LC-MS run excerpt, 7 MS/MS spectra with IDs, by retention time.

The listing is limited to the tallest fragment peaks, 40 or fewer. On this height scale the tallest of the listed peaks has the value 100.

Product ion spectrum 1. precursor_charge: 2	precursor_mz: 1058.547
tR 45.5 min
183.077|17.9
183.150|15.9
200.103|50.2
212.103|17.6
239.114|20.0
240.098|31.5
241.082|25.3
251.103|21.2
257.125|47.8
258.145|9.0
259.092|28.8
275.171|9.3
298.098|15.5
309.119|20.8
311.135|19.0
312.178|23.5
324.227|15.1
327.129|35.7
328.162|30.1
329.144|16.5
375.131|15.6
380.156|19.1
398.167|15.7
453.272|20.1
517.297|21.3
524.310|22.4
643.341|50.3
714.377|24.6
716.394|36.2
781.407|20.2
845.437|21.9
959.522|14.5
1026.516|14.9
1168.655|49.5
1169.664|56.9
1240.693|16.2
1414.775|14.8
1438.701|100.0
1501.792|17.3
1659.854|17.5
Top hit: AQQQSASSSAPLLEAQELQK selected as M+2
Probability: 0.90
Modifications: none | Backbone bonds with an ion: 7 of 19 | Source protein: Ankyrin repeat protein (LMXM_05_0640, E9AKH0) | Organism: Leishmania mexicana
Annotation:
m/z 275.171: y2
m/z 517.297: y4
m/z 716.394: y6
m/z 845.437: y7
m/z 1168.655: y10
m/z 200.103: b2
m/z 328.162: b3
m/z 258.145: y2-NH3
m/z 183.077: b2-NH3
m/z 311.135: b3-NH3
m/z 324.227: internal PLL
m/z 329.144: internal EAQ
m/z 453.272: internal PLLE
m/z 524.310: internal PLLEA
m/z 1169.664: y10 iso1

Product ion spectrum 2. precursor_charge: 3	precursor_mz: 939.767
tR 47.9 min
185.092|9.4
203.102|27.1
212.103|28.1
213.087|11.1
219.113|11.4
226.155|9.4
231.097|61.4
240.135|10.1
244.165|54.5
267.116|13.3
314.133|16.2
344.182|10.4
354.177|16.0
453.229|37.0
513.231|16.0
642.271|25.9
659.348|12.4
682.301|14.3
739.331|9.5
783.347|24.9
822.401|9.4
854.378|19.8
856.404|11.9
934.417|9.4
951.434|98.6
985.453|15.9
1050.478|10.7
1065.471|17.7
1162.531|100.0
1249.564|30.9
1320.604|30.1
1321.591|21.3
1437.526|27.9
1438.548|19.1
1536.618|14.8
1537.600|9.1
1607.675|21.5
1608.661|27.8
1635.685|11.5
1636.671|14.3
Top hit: TELPDTAQEPAANSAASPNPATNDFMR selected as M+1
Probability: 0.95
Modifications: none | Backbone bonds with an ion: 13 of 26 | Source protein: Phosphodiesterase (LMXM_15_1481, E9AQE5) | Organism: Leishmania mexicana
Annotation:
m/z 453.229: y3
m/z 682.301: y5
m/z 783.347: y6
m/z 854.378: y7
m/z 951.434: y8
m/z 1065.471: y9
m/z 1162.531: y10
m/z 1249.564: y11
m/z 1320.604: y12
m/z 231.097: b2
m/z 344.182: b3
m/z 856.404: b8
m/z 985.453: b9
m/z 934.417: y8-NH3
m/z 213.087: b2-H2O
m/z 1321.591: b13-NH3
m/z 203.102: a2
m/z 185.092: internal SP
m/z 212.103: internal PN
m/z 240.135: internal PAA
m/z 314.133: internal PDT
m/z 354.177: internal PAAN
m/z 513.231: internal PDTAQ
m/z 642.271: internal PDTAQE

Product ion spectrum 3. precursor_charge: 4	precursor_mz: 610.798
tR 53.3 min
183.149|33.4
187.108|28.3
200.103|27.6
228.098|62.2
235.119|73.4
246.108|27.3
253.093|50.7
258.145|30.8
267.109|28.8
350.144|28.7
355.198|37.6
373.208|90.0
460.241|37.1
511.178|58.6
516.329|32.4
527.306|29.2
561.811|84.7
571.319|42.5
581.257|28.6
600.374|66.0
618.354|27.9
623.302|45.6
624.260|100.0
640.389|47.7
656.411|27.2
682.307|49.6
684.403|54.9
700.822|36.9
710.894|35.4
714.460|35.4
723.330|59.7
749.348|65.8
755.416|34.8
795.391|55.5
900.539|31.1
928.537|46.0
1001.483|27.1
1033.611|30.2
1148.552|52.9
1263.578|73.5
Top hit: SGTAGGTSIPLPHDFMDDLSHKR selected as M+1
Probability: 0.90
Modifications: none | Backbone bonds with an ion: 9 of 22 | Source protein: Uncharacterized protein (LMXM_27_1220, E9AZ25) | Organism: Leishmania mexicana
Annotation:
m/z 527.306: y4
m/z 640.389: y5
m/z 755.416: y6
m/z 1001.483: y8
m/z 1148.552: y9
m/z 1263.578: y10
m/z 700.822: y11 2+
m/z 749.348: y12 2+
m/z 246.108: b3
m/z 228.098: b3-H2O
m/z 350.144: internal PHD

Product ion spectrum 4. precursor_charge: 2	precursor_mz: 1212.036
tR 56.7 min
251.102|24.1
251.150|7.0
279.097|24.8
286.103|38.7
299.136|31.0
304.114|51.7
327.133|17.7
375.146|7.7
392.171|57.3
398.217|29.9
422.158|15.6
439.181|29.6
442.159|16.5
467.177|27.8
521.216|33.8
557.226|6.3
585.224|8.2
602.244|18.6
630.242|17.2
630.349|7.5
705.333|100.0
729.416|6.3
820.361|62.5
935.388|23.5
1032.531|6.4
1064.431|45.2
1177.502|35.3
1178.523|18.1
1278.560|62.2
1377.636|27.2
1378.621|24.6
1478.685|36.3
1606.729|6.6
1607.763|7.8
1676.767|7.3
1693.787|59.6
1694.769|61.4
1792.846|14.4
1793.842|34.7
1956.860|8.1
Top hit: STDYYVSQTVTLEDDAIEGC[Carbamidomethyl]R selected as M+1
Probability: 0.90
Modifications: carbamidomethylation on C20 | Backbone bonds with an ion: 15 of 20 | Source protein: Paraflagellar rod component (LMXM_36_4230, E9ATK7) | Organism: Leishmania mexicana
Annotation:
m/z 392.171: y3
m/z 521.216: y4
m/z 705.333: y6
m/z 820.361: y7
m/z 935.388: y8
m/z 1064.431: y9
m/z 1177.502: y10
m/z 1278.560: y11
m/z 1377.636: y12
m/z 1478.685: y13
m/z 1606.729: y14
m/z 1693.787: y15
m/z 1792.846: y16
m/z 304.114: b3
m/z 467.177: b4
m/z 630.242: b5
m/z 375.146: y3-NH3
m/z 1676.767: y15-NH3
m/z 286.103: b3-H2O
m/z 439.181: a4
m/z 602.244: a5
m/z 251.102: internal DY-CO
m/z 279.097: internal DY
m/z 299.136: internal YY-CO
m/z 327.133: internal YY
m/z 442.159: internal DYY
m/z 1793.842: y16 iso1

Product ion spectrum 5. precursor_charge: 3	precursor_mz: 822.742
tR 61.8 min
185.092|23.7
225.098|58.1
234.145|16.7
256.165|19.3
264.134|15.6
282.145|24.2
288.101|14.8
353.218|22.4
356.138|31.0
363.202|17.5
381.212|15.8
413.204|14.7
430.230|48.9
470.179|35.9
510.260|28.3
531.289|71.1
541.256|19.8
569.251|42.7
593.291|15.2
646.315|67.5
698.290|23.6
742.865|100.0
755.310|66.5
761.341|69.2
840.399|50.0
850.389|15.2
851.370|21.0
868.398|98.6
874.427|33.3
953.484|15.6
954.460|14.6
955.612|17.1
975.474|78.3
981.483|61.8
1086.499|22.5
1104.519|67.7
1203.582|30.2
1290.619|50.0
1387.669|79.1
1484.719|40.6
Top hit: SHMNVEGLLPPSVETLDDQVER selected as M+1
Probability: 0.99
Modifications: none | Backbone bonds with an ion: 17 of 21 | Source protein: Malic enzyme (LMXM_24_0770, E9AWR8) | Organism: Leishmania mexicana
Annotation:
m/z 531.289: y4
m/z 646.315: y5
m/z 761.341: y6
m/z 874.427: y7
m/z 975.474: y8
m/z 1104.519: y9
m/z 1203.582: y10
m/z 1290.619: y11
m/z 1387.669: y12
m/z 1484.719: y13
m/z 742.865: y13 2+
m/z 225.098: b2
m/z 356.138: b3
m/z 470.179: b4
m/z 569.251: b5
m/z 698.290: b6
m/z 755.310: b7
m/z 868.398: b8
m/z 981.483: b9
m/z 1086.499: y9-H2O
m/z 593.291: y10-H2O 2+
m/z 850.389: b8-H2O
m/z 851.370: b8-NH3
m/z 541.256: a5
m/z 840.399: a8
m/z 953.484: a9
m/z 185.092: internal PS
m/z 264.134: internal PPS-H2O
m/z 282.145: internal PPS
m/z 381.212: internal PPSV
m/z 413.204: internal PSVE

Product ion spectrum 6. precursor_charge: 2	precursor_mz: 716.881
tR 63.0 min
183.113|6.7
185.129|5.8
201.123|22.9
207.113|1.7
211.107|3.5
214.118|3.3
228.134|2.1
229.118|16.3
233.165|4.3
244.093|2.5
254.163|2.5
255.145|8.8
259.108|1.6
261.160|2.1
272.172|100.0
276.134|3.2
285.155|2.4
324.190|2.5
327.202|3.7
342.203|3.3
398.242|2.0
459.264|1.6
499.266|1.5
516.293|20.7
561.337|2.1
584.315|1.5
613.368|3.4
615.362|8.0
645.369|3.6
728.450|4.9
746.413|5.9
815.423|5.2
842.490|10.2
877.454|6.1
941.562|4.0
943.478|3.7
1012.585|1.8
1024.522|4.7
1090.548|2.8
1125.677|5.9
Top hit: EVLFQSDLLDPR selected as M+1
Probability: 0.99
Modifications: none | Backbone bonds with an ion: 6 of 11 | Source protein: Eukaryotic peptide chain release factor subunit 1 (LMXM_27_1710, E9AZ73) | Organism: Leishmania mexicana
Annotation:
m/z 272.172: y2
m/z 613.368: y5
m/z 815.423: y7
m/z 943.478: y8
m/z 1090.548: y9
m/z 229.118: b2
m/z 342.203: b3
m/z 254.163: y2-H2O
m/z 255.145: y2-NH3
m/z 211.107: b2-H2O
m/z 324.190: b3-H2O
m/z 201.123: a2
m/z 233.165: internal LF-CO
m/z 261.160: internal LF
m/z 276.134: internal FQ

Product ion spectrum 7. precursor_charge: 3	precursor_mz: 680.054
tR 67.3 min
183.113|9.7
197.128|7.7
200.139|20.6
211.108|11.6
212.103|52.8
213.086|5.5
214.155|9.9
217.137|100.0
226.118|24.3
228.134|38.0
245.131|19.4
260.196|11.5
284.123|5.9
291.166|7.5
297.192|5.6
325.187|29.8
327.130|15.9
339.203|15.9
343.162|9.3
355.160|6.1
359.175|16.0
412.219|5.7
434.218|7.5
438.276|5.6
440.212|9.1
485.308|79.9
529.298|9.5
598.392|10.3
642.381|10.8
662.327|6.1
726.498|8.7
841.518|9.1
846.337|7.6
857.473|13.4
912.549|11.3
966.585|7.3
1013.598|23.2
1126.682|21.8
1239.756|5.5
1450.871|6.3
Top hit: MLNLDPNILTADKLPQIK selected as M+1
Probability: 0.99
Modifications: none | Backbone bonds with an ion: 11 of 17 | Source protein: Plasma membrane ATPase (LMXM_18_1520, E9ART6) | Organism: Leishmania mexicana
Annotation:
m/z 260.196: y2
m/z 485.308: y4
m/z 598.392: y5
m/z 841.518: y7
m/z 912.549: y8
m/z 1013.598: y9
m/z 1126.682: y10
m/z 1239.756: y11
m/z 1450.871: y13
m/z 245.131: b2
m/z 359.175: b3
m/z 217.137: a2
m/z 200.139: internal LN-CO
m/z 212.103: internal PN
m/z 213.086: internal DP
m/z 226.118: internal PQ
m/z 228.134: internal LN
m/z 325.187: internal PNI
m/z 327.130: internal DPN
m/z 339.203: internal LPQ
m/z 343.162: internal NLD
m/z 440.212: internal NLDP

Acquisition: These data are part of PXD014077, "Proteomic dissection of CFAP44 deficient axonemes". Origin (species): Leishmania mexicana MHOM/GT/2001/U1103. Sample conditions: strain: MHOM/GT/2001/U1103 Cas9 T7; material: flagellar skeletons (axonemes) of promastigotes; genotype: parental (Cas9 T7); extract: detergent- and salt-insoluble flagellar skeleton fraction. The proteins had been digested by trypsin. Setup: Q Exactive, HCD.